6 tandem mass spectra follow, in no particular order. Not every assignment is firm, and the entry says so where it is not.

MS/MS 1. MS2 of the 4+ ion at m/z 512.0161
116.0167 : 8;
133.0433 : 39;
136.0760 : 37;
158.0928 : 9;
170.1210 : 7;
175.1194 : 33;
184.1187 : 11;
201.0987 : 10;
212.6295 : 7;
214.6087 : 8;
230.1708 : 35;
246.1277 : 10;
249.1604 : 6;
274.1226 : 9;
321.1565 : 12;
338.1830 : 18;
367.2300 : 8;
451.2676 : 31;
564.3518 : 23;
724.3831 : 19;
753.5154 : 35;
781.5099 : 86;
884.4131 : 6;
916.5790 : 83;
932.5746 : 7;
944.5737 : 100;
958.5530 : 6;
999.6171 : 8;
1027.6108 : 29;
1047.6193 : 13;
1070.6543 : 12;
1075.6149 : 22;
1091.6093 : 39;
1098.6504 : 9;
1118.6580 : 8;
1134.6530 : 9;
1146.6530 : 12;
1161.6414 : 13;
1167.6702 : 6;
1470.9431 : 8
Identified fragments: nothing assigned
Peptide: unknown

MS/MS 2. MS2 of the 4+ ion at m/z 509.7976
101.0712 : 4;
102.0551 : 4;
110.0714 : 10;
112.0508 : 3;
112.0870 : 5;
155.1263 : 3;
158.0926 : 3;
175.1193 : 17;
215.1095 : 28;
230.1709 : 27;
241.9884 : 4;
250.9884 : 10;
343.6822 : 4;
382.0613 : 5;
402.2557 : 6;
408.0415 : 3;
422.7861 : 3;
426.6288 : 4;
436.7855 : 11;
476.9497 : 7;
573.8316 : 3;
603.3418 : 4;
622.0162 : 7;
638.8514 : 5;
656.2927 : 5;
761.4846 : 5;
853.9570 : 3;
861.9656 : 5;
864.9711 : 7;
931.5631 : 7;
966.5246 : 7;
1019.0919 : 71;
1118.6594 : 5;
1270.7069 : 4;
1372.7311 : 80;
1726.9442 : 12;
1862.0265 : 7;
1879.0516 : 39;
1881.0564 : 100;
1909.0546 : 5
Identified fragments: 175.1193 -> y1, 761.4846 -> y4, 402.2557 -> b3^2+, 931.5631 -> b4, 573.8316 -> b6^2+, 158.0926 -> y1-NH3, 101.0712 -> imm. Q, 102.0551 -> imm. E, 112.0870 -> imm. R-NH3, 230.1709 -> intact tag
Peptide: (tmt)-SK(tmt)EQSQETK(tmt)QR
Match confidence: fairly high
Chemical formula: C77[13C]12H153N22[15N]3O28
Cleavages seen: 5 of 10

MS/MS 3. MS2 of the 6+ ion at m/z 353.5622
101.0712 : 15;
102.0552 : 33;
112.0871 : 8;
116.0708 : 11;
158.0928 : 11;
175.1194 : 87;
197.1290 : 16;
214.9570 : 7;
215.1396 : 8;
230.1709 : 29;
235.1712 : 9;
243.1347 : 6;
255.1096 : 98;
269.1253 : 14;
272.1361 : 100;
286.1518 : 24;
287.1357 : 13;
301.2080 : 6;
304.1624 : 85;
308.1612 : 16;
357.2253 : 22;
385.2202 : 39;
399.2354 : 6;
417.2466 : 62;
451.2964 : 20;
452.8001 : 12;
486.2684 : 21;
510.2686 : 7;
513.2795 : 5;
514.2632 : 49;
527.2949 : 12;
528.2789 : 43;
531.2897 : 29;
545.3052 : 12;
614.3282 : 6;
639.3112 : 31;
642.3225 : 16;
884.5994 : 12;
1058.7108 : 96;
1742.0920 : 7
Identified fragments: nothing assigned
Peptide: unassigned

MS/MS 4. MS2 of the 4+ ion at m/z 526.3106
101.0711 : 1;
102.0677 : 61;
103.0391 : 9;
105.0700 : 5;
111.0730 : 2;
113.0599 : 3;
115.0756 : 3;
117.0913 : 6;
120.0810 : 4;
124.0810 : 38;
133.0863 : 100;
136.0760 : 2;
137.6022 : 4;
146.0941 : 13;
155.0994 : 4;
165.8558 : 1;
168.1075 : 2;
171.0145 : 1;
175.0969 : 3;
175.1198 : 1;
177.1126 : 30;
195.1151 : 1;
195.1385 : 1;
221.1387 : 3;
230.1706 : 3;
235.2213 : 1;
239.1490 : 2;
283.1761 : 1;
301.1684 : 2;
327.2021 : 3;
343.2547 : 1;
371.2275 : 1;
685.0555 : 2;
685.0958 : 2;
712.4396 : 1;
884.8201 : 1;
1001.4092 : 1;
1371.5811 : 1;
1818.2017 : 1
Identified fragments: nothing assigned
Peptide: no peptide assigned

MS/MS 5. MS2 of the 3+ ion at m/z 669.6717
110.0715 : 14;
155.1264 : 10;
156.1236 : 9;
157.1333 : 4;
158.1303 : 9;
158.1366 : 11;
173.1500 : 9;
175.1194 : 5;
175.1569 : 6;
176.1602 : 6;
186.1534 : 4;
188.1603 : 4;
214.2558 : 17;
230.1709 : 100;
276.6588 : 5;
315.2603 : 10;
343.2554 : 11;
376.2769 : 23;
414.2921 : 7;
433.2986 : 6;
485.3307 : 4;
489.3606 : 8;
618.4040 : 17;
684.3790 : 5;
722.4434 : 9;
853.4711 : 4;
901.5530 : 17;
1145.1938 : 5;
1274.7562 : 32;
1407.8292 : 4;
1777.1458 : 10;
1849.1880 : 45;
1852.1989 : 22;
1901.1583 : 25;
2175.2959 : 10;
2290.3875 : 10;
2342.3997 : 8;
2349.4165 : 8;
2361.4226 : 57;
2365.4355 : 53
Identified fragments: nothing assigned
Peptide: not identified

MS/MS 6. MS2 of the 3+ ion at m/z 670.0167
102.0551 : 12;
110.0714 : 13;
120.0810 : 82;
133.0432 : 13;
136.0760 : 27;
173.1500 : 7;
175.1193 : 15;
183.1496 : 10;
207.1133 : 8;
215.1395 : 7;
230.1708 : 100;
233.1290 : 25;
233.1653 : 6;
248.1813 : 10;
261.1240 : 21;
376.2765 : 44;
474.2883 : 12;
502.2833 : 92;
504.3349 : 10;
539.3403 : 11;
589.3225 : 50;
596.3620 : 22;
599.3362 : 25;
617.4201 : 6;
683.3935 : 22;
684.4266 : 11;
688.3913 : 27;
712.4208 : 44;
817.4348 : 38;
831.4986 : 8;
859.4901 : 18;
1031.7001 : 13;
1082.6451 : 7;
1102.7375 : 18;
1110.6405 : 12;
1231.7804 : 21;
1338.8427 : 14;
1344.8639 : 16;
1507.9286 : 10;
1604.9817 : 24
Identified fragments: nothing assigned
Peptide: unknown

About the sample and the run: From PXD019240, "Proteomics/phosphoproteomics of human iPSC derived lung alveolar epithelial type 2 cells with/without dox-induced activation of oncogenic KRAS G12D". Origin (species): Homo sapiens. Human iPSC-derived alveolar epithelial type 2 cells (iAEC2s) engineered with a doxycycline-inducible oncogenic KRAS G12D cassette were used to model the earliest events of lung adenocarcinoma initiation. Dox-exposed and vehicle-exposed cells were compared by TMT-labelled deep proteomics and phosphoproteomics; all eight samples were pooled in one TMT set, so every run holds both conditions. The enzyme used for digestion was trypsin. Note that the instrument was Q Exactive HF-X. Fragment m/z values are singly charged equivalents where a charge could be assigned, and as recorded otherwise.